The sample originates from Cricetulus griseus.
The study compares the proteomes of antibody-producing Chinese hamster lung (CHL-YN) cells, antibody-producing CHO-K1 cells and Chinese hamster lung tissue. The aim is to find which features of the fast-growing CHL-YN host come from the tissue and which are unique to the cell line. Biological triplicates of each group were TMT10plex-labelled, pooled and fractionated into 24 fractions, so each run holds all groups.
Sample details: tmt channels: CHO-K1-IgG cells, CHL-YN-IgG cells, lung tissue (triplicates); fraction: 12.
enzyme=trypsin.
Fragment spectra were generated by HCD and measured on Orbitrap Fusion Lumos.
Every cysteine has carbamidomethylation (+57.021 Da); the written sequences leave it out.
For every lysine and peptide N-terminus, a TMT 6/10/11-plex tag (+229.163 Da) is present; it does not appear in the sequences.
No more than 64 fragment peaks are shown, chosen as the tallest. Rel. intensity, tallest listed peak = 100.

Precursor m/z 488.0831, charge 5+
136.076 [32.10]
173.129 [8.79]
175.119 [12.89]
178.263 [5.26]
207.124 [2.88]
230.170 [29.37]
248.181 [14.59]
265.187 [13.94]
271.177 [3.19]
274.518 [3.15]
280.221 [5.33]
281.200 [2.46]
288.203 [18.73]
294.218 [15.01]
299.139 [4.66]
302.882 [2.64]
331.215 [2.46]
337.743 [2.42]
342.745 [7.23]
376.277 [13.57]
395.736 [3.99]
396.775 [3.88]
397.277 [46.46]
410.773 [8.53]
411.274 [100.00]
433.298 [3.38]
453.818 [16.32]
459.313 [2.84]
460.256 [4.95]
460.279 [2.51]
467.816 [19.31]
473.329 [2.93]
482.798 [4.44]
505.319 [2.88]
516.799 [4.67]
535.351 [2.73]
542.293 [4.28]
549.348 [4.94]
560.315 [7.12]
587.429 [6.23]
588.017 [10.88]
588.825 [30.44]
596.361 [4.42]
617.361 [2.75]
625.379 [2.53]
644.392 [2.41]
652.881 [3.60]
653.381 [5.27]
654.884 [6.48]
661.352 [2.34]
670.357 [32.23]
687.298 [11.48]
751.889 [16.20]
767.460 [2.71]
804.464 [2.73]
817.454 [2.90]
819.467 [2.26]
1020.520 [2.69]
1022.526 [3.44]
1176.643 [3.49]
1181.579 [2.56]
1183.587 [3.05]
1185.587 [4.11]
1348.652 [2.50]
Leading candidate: KPHIYYGSLEEKER (0.99)
Modifications: only the fixed ones | Elemental formula: C103[13C]12H181N24[15N]3O30 | Theoretical neutral mass: 2435.3781 Da | Precursor error: +0.4 ppm | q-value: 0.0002 | From protein: U4/U6 small nuclear ribonucleoprotein Prp4 (Prpf4, G3HI03) | Location: 26-39 | Species: Cricetulus griseus
Explained peaks: 136.08: Imm-Y, 175.12: y(1), 230.17: intact tag, 274.52: b(3)^3, 294.22: b(1)^2, 331.22: y(3)^2, 342.75: b(2)^2, 395.74: y(4)^2, 411.27: b(3)^2, 460.26: y(5)^2, 467.82: b(4)^2, 516.80: y(6)^2, 549.35: b(5)^2, 560.32: y(7)^2, 587.43: b(1), 588.83: y(8)^2, 644.39: y(3)-NH3, 661.35: y(9)-H2O^2, 670.36: y(9)^2, 751.89: y(10)^2, 1176.64: y(8)